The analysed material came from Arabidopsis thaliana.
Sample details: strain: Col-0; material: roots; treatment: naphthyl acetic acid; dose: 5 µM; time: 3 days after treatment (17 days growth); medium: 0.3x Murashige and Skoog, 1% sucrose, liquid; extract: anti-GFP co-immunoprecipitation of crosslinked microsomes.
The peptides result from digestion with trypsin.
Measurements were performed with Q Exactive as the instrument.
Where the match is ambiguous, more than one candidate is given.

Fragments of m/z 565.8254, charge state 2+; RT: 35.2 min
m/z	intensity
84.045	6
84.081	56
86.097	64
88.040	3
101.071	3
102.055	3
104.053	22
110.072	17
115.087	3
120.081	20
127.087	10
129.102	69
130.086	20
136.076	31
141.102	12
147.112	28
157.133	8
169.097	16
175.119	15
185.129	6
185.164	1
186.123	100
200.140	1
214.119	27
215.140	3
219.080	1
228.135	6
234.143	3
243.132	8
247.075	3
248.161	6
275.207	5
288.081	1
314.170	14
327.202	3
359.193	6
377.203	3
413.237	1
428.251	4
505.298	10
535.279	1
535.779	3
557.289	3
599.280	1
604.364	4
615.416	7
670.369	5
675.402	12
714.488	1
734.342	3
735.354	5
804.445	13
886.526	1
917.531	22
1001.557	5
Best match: NVLEAVKETK
Chance of being right: 99%
Modifications: none; Elemental formula: C49H87N13O17; Calculated mass: 1129.6343 Da; Explained intensity: 69%; Observed mass: 1129.636 Da
Peaks accounted for: 84.05 [imm. E-H2O] | 84.08 [imm. K-NH3] | 86.10 [imm. L/I] | 102.06 [imm. E] | 129.10 [y1-H2O] | 130.09 [y1-NH3] | 147.11 [y1] | 186.12 [a2] | 214.12 [b2] | 215.14 [LE-CO internal] | 243.13 [LE internal] | 248.16 [y2] | 314.17 [LEA internal] | 327.20 [b3] | 359.19 [y3-H2O] | 377.20 [y3] | 413.24 [VLEA internal] | 428.25 [EAVK internal] | 505.30 [y4] | 604.36 [y5] | 675.40 [y6] | 804.45 [y7] | 917.53 [y8]